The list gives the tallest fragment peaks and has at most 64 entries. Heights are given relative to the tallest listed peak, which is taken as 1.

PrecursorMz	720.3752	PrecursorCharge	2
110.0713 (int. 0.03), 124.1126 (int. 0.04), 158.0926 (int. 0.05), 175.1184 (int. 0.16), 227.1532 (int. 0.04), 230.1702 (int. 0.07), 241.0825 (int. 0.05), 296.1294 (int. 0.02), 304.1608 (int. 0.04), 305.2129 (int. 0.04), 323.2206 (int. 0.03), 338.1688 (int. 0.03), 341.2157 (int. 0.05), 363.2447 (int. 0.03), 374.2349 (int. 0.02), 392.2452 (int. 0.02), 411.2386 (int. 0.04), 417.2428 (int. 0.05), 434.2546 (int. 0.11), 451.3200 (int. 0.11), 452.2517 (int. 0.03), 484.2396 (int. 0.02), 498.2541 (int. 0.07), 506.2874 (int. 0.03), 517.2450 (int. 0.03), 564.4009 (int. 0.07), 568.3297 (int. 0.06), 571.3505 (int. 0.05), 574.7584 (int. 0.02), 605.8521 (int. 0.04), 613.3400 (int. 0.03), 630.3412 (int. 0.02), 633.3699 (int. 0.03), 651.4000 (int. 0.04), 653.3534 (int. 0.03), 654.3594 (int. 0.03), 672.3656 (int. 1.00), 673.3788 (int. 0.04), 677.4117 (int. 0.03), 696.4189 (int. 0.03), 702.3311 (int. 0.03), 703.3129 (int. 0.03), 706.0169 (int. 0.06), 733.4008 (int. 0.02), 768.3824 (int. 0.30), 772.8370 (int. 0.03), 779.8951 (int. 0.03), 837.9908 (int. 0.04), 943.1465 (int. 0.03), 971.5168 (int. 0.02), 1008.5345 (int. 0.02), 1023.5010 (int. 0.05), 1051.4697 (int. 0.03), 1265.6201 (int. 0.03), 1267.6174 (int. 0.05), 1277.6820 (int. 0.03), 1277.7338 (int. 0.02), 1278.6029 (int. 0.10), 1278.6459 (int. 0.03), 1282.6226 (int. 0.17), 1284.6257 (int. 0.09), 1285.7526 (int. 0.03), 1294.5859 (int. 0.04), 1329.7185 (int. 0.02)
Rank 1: [+304.2071]-SNFDPTGLER
Probability: 99%
Calculated monoisotopic mass: 1438.7377 Da; Error: -1.3 ppm; Intensity explained: 47%; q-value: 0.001; Termini: one end was not made by the enzyme
Interpreted peaks: 175.1184: y1, 304.1608: y2, 417.2428: y3, 672.3656: y6, 392.2452: b1, 506.2874: b2, 653.3534: b3, 768.3824: b4, 1023.5010: b7, 1265.6201: b9, 158.0926: y1-NH3, 654.3594: y6-H2O, 498.2541: internal PTGLE, 305.2129: whole tag

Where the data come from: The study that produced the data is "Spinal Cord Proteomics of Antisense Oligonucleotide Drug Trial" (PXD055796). This sample is of Homo sapiens origin. Conditions of this sample: run type: fraction series; material: spinal cord tissue; extract: high-pH reversed-phase peptide fraction; fraction: 57. The digestion used trypsin. Fragmentation was carried out by HCD, with Orbitrap Astral as the instrument.